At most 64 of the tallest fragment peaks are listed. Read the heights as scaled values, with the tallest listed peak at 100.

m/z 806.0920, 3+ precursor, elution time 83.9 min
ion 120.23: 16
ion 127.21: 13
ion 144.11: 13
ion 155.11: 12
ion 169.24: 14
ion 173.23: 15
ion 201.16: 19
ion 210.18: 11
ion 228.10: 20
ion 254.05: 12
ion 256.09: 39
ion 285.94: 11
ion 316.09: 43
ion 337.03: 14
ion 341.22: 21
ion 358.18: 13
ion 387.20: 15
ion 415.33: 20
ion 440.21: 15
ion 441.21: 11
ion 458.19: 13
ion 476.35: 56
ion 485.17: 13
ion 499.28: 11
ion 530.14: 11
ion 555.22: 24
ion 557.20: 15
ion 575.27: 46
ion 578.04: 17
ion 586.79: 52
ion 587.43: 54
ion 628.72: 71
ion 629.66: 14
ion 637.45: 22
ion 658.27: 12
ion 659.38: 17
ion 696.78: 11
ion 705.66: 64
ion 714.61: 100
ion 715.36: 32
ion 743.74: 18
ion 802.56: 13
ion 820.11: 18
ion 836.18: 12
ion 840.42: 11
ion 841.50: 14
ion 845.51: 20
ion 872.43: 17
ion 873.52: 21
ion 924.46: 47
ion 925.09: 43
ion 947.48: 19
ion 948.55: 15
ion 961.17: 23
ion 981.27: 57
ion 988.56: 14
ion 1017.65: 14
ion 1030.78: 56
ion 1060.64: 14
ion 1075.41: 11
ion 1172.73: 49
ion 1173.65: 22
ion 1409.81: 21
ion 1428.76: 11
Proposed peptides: {"VTAATMPAFVPGTPSDGQLVTSLR": "90%"}
Chemical formula: C106H174N28O34S
Precursor mass error: +3.0 ppm
Explained intensity: 33%
Bonds covered: 8 of 23
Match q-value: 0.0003
Residues the ladder does not order: V1-T2, A3-V10, P11-G12, G17-V20, T21-R24
Peak annotations:
ion 120.23: 16 <immonium F>
ion 127.21: 13 <?>
ion 144.11: 13 <?>
ion 155.11: 12 <?>
ion 169.24: 14 <?>
ion 173.23: 15 <a(2)>
ion 201.16: 19 <b(2)>
ion 210.18: 11 <?>
ion 228.10: 20 <?>
ion 254.05: 12 <?>
ion 256.09: 39 <?>
ion 285.94: 11 <?>
ion 316.09: 43 <?>
ion 337.03: 14 <?>
ion 341.22: 21 <?>
ion 358.18: 13 <y(3)-NH3>
ion 387.20: 15 <?>
ion 415.33: 20 <?>
ion 440.21: 15 <?>
ion 441.21: 11 <?>
ion 458.19: 13 <y(4)-H2O>
ion 476.35: 56 <y(4)>
ion 485.17: 13 <?>
ion 499.28: 11 <?>
ion 530.14: 11 <?>
ion 555.22: 24 <?>
ion 557.20: 15 <b(6)-H2O or y(5)-H2O>
ion 575.27: 46 <y(5) or b(6)>
ion 578.04: 17 <?>
ion 586.79: 52 <y(11)++>
ion 587.43: 54 <?>
ion 628.72: 71 <?>
ion 629.66: 14 <?>
ion 637.45: 22 <y(12)++>
ion 658.27: 12 <?>
ion 659.38: 17 <?>
ion 696.78: 11 <?>
ion 705.66: 64 <?>
ion 714.61: 100 <y(14)++>
ion 715.36: 32 <?>
ion 743.74: 18 <?>
ion 802.56: 13 <?>
ion 820.11: 18 <?>
ion 836.18: 12 <?>
ion 840.42: 11 <?>
ion 841.50: 14 <?>
ion 845.51: 20 <?>
ion 872.43: 17 <b(9)-H2O>
ion 873.52: 21 <y(8)>
ion 924.46: 47 <?>
ion 925.09: 43 <?>
ion 947.48: 19 <?>
ion 948.55: 15 <?>
ion 961.17: 23 <?>
ion 981.27: 57 <?>
ion 988.56: 14 <y(9)>
ion 1017.65: 14 <?>
ion 1030.78: 56 <?>
ion 1060.64: 14 <?>
ion 1075.41: 11 <y(10)>
ion 1172.73: 49 <y(11)>
ion 1173.65: 22 <y(11) M+1>
ion 1409.81: 21 <?>
ion 1428.76: 11 <b(15)>

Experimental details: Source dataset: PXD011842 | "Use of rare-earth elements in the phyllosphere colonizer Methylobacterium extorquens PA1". Sample: Methylorubrum extorquens PA1. Sample details: strain: PA1; material: bacterial cells. Peptides were generated by digestion with trypsin. The mass spectrometer used was Orbitrap Fusion, with HCD as the fragmentation method. The fragment scans are low resolution (about ±0.5 m/z).